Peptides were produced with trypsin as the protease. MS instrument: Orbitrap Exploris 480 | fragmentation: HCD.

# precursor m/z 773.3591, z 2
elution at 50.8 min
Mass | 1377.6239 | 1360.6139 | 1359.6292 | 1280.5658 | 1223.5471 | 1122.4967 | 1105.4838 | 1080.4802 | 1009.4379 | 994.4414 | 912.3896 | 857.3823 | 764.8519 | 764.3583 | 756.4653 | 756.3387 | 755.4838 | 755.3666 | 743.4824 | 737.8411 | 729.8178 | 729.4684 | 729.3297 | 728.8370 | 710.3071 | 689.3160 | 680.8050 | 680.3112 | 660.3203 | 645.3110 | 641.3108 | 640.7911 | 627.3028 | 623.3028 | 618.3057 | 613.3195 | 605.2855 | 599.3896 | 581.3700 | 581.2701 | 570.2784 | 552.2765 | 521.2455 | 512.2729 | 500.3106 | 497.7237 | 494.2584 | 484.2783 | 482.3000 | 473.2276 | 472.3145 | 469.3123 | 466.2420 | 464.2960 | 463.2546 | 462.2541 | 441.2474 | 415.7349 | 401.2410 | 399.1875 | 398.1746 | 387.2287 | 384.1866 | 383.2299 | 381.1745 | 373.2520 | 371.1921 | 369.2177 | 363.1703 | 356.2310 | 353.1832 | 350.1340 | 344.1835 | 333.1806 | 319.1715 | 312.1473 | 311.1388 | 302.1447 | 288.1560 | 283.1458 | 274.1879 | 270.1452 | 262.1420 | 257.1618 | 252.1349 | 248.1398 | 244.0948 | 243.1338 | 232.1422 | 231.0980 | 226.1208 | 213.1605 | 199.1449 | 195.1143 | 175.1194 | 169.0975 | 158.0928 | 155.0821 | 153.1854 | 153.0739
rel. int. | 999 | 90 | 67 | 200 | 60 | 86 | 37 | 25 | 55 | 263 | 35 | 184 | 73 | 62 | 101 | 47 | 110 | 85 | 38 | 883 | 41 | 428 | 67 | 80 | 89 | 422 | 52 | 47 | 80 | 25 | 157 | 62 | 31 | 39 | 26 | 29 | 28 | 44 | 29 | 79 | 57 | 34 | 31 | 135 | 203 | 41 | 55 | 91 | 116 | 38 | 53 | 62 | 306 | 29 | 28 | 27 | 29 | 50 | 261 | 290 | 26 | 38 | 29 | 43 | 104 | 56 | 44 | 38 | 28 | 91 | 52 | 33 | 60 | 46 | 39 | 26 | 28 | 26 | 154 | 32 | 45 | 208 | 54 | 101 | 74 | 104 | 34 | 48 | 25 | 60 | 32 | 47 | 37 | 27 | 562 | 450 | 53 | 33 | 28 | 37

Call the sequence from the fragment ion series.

From precursor m/z 773.3591 and charge 2+, the neutral mass comes to 1544.704 Da.

The y ladder begins at 19.018 (water plus a proton) and is read from the C-terminus:
y1 175.1194: +156.1016 = R
y2 232.1422: +57.0228 = G
y3 319.1715: +87.0293 = S
y4 466.2420: +147.0705 = F
y5 581.2701: +115.0281 = D
y6 710.3071: +129.0370 = E
y7 857.3823: +147.0752 = F
y8 994.4414: +137.0591 = H
y9 1122.4967: +128.0553 = Q
y10 1223.5471: +101.0504 = T
y11 1280.5658: +57.0187 = G
y12 1377.6239: +97.0581 = P
How far from the last y ion to MH+? 168.09 = a gap that could be A + P

The b ions, taken from the N-terminus, build up from a proton (1.007):
b2 169.0975: +168.0902 = a gap that could be A + P
b ion 552.2765: +383.1790 = residues not identified by this step
b ion 1080.4802: +528.2037 = residues not identified by this step

So far the sequence reads [gap 168.0902]PGTQHFEDFSGR, with masses in place of the unread parts.

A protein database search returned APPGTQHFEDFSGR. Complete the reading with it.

AP weighs 168.090, for the gap of 168.0902.
Whole peptide: calculated 1544.701 Da, measured 1544.704.

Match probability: 0.99
Ions assigned: y12 = 1377.6239; y13(2+) = 737.8411; y1 = 175.1194; b2 = 169.0975; y12(2+) = 689.3160; y4 = 466.2420; y8 = 994.4414; y11 = 1280.5658; y7 = 857.3823; b3-18 = 248.1398; y6 = 710.3071; y9 = 1122.4967; y13-18(2+) = 728.8370; y5 = 581.2701; int(PPG) = 252.1349; precursor-17(2+) = 764.8519; y13-17(2+) = 729.3297; precursor-18(2+) = 764.3583; y11(2+) = 640.7911; y10 = 1223.5471; y1-17 = 158.0928; y12-17(2+) = 680.8050; int(PPGT) = 353.1832; y12-18(2+) = 680.3112; y8(2+) = 497.7237; y3 = 319.1715; y9-17 = 1105.4838; b6 = 552.2765; int(DFS) = 350.1340; int(PG) = 155.0821; int(PGTQH) = 521.2455; int(PGTQ) = 384.1866; int(PP) = 195.1143; y3-17 = 302.1447; int(PPGTQH) = 618.3057; b10 = 1080.4802; y2 = 232.1422